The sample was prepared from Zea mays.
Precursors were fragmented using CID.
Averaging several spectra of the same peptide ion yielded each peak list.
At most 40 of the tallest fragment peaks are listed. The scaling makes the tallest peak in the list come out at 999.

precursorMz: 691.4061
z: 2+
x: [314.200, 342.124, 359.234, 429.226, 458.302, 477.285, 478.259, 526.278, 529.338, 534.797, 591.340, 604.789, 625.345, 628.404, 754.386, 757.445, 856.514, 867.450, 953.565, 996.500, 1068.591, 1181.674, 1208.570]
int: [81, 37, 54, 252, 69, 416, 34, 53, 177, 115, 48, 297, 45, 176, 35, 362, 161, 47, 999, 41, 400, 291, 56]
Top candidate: TVLDPVEVAVALR
Reliability: 99%
Mods: none; Monoisotopic mass: 1380.7977 Da; Bonds covered: 9 of 12; Order not shown by the fragments: T1-V2, A11-R13
Peaks accounted for:
359.234  y3
458.302  y4
529.338  y5
628.404  y6
757.445  y7
856.514  y8
953.565  y9
477.285  y9++
1068.591  y10
534.797  y10++
1181.674  y11
591.340  y11++
314.200  b3
429.226  b4
526.278  b5
625.345  b6
754.386  b7